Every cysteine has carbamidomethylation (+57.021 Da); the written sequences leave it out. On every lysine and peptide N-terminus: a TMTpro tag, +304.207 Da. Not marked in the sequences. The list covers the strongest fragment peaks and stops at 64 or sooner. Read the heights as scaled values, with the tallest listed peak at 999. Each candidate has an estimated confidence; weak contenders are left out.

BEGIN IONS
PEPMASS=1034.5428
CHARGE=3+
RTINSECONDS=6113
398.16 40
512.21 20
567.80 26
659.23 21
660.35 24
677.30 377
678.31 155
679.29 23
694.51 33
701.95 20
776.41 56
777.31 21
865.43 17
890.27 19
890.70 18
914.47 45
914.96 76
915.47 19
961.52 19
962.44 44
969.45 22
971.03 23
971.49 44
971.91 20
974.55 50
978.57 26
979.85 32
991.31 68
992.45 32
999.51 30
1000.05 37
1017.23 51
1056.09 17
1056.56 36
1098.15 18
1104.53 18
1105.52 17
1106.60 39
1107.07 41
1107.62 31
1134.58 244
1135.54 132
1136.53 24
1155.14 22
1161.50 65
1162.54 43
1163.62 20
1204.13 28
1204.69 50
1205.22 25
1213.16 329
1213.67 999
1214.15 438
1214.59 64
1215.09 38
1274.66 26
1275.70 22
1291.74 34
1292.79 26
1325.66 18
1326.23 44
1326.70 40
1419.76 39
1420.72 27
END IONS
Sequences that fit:
- GENVEEATPSTPVLVLGLTNVPGAGDNF, probability 90%
Mods: only the fixed ones | Chemical formula: C130[13C]7H218N32[15N]2O47 | Mass error: +5.7 ppm | Bonds covered: 8 of 27 | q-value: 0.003 | Protein: Translation initiation factor IF-2 (infB, A0A291QGN2) | Protein positions: 336-363
Assignments:
y7	677.30
y7 iso1	678.31
y8	776.41
y8 iso1	777.31
b15++	914.47
b6	962.44
b16++	971.03
b17++	999.51
y11	1104.53
b8	1134.58
b8 iso1	1135.54
y12	1161.50
y12 iso1	1162.54
b21-H2O++	1204.13
b21++	1213.16
y13	1274.66
y13 iso1	1275.70
b11	1419.76
b11 iso1	1420.72

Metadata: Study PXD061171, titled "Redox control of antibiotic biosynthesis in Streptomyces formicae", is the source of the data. Material from Streptomyces formicae was analysed. Sample details: material: whole-cell biomass; medium: SFM agar; time: 5 days growth. Cleaved with trypsin. Fragment spectra were generated by CID and measured on Orbitrap Eclipse. Low-resolution MS/MS; allow 0.5 m/z on fragment masses.